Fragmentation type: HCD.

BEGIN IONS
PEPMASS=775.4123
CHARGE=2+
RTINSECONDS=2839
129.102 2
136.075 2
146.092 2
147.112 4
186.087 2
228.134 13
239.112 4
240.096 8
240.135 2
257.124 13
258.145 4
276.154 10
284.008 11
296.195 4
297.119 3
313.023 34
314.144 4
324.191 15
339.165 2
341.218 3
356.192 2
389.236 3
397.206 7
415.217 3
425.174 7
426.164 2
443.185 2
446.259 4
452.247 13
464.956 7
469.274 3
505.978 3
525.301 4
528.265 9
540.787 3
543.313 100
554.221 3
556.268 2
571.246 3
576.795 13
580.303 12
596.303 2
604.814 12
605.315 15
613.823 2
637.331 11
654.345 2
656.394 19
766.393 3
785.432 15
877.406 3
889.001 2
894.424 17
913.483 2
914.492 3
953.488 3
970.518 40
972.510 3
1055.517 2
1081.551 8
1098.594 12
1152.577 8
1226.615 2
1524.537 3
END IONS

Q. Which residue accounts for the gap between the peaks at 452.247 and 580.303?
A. The spacing comes out at 128.056. That corresponds to glutamine (Q), residue mass 128.059.

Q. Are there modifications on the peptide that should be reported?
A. Yes. Modification list: cyclisation to pyroglutamate on the N-terminus.

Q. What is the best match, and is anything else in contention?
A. {"[Gln->pyro-Glu]-QLVQQGQELPGLEK": "almost certain"}

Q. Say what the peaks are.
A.
| m/z | ion |
|---|---|
| 129.102 | y1-H2O |
| 147.112 | y1 |
| 186.087 | QG internal |
| 228.134 | VQ internal |
| 257.124 | QQ internal |
| 258.145 | y2-H2O |
| 276.154 | y2 |
| 296.195 | a3 |
| 314.144 | QQG internal |
| 324.191 | b3 |
| 341.218 | LVQ internal |
| 356.192 | VQQ internal |
| 389.236 | y3 |
| 397.206 | ELPG internal |
| 443.185 | QGQE internal |
| 446.259 | y4 |
| 452.247 | b4 |
| 469.274 | LVQQ internal |
| 525.301 | y5-H2O |
| 540.787 | y10-H2O 2+ |
| 543.313 | y5 |
| 580.303 | b5 |
| 604.814 | y11-H2O 2+ |
| 605.315 | y11-NH3 2+ |
| 613.823 | y11 2+ |
| 637.331 | b6 |
| 654.345 | y12-H2O 2+ |
| 656.394 | y6 |
| 785.432 | y7 |
| 877.406 | b8-NH3 |
| 894.424 | b8 |
| 913.483 | y8 |
| 953.488 | y9-NH3 |
| 970.518 | y9 |
| 1081.551 | y10-NH3 |
| 1098.594 | y10 |
| 1226.615 | y11 |

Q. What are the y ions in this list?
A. y1, y2, y3, y4, y5, y6, y7, y8, y9, y10 and y11.

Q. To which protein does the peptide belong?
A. Peroxisomal biogenesis factor 39 (PEX39, Q5I0X4), residues 26 to 39.

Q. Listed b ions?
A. b3, b4, b5, b6 and b8.